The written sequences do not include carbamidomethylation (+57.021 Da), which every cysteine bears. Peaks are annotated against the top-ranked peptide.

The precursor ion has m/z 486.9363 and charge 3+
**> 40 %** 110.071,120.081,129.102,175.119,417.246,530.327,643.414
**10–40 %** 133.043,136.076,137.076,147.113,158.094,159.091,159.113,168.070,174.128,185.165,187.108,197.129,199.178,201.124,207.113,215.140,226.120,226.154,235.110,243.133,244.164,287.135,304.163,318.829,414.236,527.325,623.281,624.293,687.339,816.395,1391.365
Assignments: immonium C(cam) at 133.043; y1-NH3 at 158.094; y1 at 175.119; internal EI-CO at 215.140; internal EI at 243.133; y2-NH3 at 287.135; y2 at 304.163; b4 at 414.236; y3 at 417.246; b5 at 527.325; y4 at 530.327; y5 at 643.414; b7 at 816.395
Proposed peptides: {"GKVEICELLLER": "98%"}
Modified residues: only the fixed ones
Molecular formula: C63H111N17O20S
Monoisotopic mass: 1457.7912 Da
Error: -2.8 ppm
Explained intensity: 46%
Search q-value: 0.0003
Neutral mass: 1457.787 Da

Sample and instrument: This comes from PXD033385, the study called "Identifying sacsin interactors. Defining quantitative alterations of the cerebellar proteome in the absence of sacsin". Species listed for the study: Homo sapiens and Mus musculus. Experimental condition: strain: C57BL/6; material: cerebellum; genotype: Sacs knockout; extract: whole tissue lysate (8 M urea); method: Orbitrap Exploris 480. Protein digestion was performed with trypsin. These are HCD spectra.